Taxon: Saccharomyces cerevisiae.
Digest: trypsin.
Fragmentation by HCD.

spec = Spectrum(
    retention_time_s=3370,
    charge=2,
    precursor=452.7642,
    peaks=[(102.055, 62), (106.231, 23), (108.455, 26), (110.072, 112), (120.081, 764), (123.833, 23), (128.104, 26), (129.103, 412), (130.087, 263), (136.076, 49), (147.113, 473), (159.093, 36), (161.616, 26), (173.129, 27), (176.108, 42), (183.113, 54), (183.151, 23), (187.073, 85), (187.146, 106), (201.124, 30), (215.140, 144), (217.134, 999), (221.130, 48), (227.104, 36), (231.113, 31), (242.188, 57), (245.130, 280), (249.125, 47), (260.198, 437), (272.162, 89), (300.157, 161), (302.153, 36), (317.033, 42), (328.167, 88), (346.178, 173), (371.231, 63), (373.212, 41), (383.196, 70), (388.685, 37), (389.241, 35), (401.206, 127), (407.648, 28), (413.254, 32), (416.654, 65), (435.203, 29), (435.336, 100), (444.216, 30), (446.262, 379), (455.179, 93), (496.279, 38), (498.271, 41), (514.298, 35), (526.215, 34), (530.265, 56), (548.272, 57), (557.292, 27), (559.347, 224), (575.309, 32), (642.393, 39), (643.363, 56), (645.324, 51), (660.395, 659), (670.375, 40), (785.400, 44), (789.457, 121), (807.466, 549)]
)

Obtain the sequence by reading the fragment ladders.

With m/z 452.7642 and charge 2+, the precursor has a neutral mass of 903.514 Da.

y series, read from the C-terminus, beginning at water plus a proton (19.018):
y1 147.113: +128.095 = K
y2 260.198: +113.085 = L/I
y3 389.241: +129.043 = E
y4 446.262: +57.021 = G
y5 559.347: +113.085 = L/I
y6 660.395: +101.048 = T
y7 807.466: +147.071 = F
Going from the last y ion to the whole peptide (MH+): 97.06 = P

The b-ion series, read from the N-terminus, with a start of 1.007 (one proton):
b2 245.130: +244.123 = perhaps F + P, or L/I + M (order unknown)
b3 346.178: +101.048 = T
b? 645.324: +299.146 = perhaps L/I + W (order unknown)
Difference between MH+ less water and the last b ion: 241.19 = perhaps K + L/I (order unknown)

For the matched peptide, PFTIGELK, the calculated mass is 903.507 Da. Caveat: nothing in these steps tells L from I.

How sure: almost certain
Ions assigned:
102.055 immonium E
120.081 immonium F
129.103 y1-H2O
130.087 y1-NH3
147.113 y1
187.073 GE internal
187.146 TI-CO internal
215.140 TI internal
217.134 a2
221.130 FT-CO internal
231.113 FT-H2O internal
242.188 y2-H2O
245.130 b2
249.125 FT internal
260.198 y2
272.162 TIG internal
300.157 IGE internal
328.167 b3-H2O
346.178 b3
371.231 y3-H2O
389.241 y3
401.206 TIGE internal
446.262 y4
498.271 b5-H2O
559.347 y5
643.363 y6-NH3
645.324 b6
660.395 y6
789.457 y7-H2O
807.466 y7